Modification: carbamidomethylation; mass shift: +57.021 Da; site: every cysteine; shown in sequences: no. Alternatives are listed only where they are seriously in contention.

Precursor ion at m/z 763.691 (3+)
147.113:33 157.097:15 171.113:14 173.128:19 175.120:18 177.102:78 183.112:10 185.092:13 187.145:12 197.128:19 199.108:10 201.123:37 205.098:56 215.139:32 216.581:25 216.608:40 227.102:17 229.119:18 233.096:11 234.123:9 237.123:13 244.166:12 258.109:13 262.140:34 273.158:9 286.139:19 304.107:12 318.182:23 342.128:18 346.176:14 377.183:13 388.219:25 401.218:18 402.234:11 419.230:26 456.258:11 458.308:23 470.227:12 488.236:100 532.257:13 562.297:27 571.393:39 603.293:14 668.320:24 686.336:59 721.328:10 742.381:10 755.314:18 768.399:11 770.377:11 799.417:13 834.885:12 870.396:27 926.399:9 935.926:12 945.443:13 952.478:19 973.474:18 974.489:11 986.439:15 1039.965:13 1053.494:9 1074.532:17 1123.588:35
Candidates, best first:
1. GFITMALN[Ammonia-loss]SCHTSSLPTPEDK [65%]
2. none of these [35%]
Matched peaks:
147.113	y1
262.140	y2
488.236	y4
686.336	y6
799.417	y7
973.474	y9
1074.532	y10
834.885	y15(2+)
870.396	y16(2+)
935.926	y17(2+)
986.439	y18(2+)
205.098	b2
318.182	b3
419.230	b4
470.227	y4-H2O
286.139	y5-H2O(2+)
668.320	y6-H2O
401.218	b4-H2O
532.257	b5-H2O
603.293	b6-H2O
177.102	a2
171.113	int PT-CO
173.128	int SL-CO
183.112	int SL-H2O
187.145	int IT-CO
197.128	int IT-H2O
199.108	int PT
201.123	int SL
215.139	int IT
227.102	int PE
233.096	int TM
342.128	int PED

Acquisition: Taxon: Bos taurus. The protease here was trypsin. MS/MS on Q Exactive HF, fragmentation by HCD.